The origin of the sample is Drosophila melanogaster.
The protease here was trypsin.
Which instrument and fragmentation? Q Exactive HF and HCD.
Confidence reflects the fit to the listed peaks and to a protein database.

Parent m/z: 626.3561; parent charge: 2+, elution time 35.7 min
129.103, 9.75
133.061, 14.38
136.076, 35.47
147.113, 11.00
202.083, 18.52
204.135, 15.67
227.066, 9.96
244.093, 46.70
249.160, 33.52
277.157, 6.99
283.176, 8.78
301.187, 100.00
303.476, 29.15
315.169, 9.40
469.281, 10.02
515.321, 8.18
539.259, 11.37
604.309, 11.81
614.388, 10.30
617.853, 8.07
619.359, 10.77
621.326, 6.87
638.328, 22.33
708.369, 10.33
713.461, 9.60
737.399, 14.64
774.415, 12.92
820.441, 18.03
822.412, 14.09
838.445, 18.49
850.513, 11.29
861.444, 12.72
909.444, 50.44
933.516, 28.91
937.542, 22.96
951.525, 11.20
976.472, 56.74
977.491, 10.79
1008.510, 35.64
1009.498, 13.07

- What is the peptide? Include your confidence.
  NSISHVVTLPGK
ID confidence: confident, 99%

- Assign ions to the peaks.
  y3 (301.187), b9-H2O (933.516), y9 (937.542), b6 (638.328), b2 (202.083), b8 (838.445), b8-H2O (820.441), y2 (204.135), b7 (737.399), b5 (539.259), y8 (850.513), b9 (951.525), y1 (147.113), y6 (614.388), y9^2 (469.281), y1-H2O (129.103), y7 (713.461), b3 (315.169), y3-H2O (283.176), y5 (515.321), precursor-NH3^2 (617.853)
Likely co-fragmented peptide: DQVSNSAFVER [z=2] - b2 (244.093), y6 (708.369), y7 (822.412), y8 (909.444), y9 (1008.510)